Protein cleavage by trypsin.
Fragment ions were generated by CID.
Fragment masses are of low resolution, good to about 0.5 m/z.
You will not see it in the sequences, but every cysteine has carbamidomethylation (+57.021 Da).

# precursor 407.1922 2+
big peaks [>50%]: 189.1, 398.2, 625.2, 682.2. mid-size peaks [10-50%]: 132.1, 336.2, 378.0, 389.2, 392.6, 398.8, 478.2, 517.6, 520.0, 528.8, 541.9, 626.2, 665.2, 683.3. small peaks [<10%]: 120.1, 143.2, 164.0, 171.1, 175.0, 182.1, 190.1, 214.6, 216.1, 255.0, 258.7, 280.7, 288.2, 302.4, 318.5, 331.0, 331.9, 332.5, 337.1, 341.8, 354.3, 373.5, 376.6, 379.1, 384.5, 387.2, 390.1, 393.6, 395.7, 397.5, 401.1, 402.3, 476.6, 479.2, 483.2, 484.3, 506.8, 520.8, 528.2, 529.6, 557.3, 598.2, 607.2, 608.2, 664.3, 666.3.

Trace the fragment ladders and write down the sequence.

Converting the precursor at m/z 407.1922 (2+) to neutral mass gives 812.370 Da.

For the y series, read from the C-terminus and start from water plus a proton (19.018):
y1 132.1: +113.1 = L/I
y2 189.1: +57.0 = G
y3 336.2: +147.1 = F
y4 483.2: +147.0 = F
y5 598.2: +115.0 = D
What remains between the final y ion and the whole peptide (MH+)? 215.2 = tentatively K/Q + S, or N + T, order unknown

Reading from the N-terminal end, the b series starts at a proton (1.007):
b2 216.1: +215.1 = tentatively K/Q + S, or N + T, order unknown
b3 331.0: +114.9 = D
b4 478.2: +147.2 = F
b5 625.2: +147.0 = F
b6 682.2: +57.0 = G
MH+ less water exceeds the last b ion by 113.2, corresponding to L/I

Partial sequence: <215.1>DFFGL. L = Leu or Ile.

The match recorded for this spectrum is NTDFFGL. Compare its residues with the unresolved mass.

- NT: calculated 215.091, observed 215.1
Its calculated mass is 812.370 Da, and the precursor gives 812.370.

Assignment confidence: 98%
Assignments: 132.1 -> y1; 189.1 -> y2; 336.2 -> y3; 483.2 -> y4; 598.2 -> y5; 216.1 -> b2; 331.0 -> b3; 478.2 -> b4; 625.2 -> b5; 682.2 -> b6; 171.1 -> y2-18; 607.2 -> b5-18; 664.3 -> b6-18; 665.2 -> b6-17; 398.2 -> parent-18^2+; 120.1 -> immonium F; 479.2 -> b4 isotope; 626.2 -> b5 isotope; 666.3 -> b6-17 isotope; 683.3 -> b6 isotope